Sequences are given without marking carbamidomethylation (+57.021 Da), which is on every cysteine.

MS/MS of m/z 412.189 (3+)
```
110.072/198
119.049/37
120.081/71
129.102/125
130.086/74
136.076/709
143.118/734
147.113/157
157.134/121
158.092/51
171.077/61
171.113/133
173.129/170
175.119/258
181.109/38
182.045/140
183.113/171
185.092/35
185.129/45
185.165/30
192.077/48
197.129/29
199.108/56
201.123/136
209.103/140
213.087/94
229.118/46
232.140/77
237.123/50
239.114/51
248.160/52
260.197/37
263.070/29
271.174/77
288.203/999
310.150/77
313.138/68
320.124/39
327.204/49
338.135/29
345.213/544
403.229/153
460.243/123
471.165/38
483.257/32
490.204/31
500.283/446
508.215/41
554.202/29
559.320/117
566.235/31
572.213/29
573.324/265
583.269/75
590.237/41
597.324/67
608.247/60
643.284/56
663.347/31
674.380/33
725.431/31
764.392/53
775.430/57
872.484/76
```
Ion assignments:
175.119 y1 +R
288.203 y2 +L
403.229 y3 +D
500.283 y4 +P
663.347 y5 +Y
764.392 y6 +T
263.070 b2 +DM(+15.99)
471.165 b4 +AH
572.213 b5 +T
158.092 y1-NH3
271.174 y2-NH3
483.257 y4-NH3
508.215 b5-CH4SO
554.202 b5-H2O
310.150 internal-AHT
110.072 H immonium
136.076 Y immonium
Rank 1: DM(+15.99)AHTYPDLR
Confidence: firm, 99%
PTMs: oxidation on M2
Theoretical neutral mass: 1233.5448 Da
Bonds covered: 7 of 9
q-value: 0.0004
Neutral mass: 1233.545 Da

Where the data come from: Species listed for the study: Spodoptera frugiperda and Trichoplusia ni. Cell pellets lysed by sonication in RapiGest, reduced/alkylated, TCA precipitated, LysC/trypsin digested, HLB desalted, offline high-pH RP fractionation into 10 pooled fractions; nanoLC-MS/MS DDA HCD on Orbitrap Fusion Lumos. Sample details: strain: Sf21; material: cells; extract: tryptic peptides, high pH reversed-phase prefractionated; method: MaxQuant Andromeda peak list, HCD FTMS. The enzyme used for digestion was trypsin. Charge deconvolution was applied to those fragments whose charge was readable.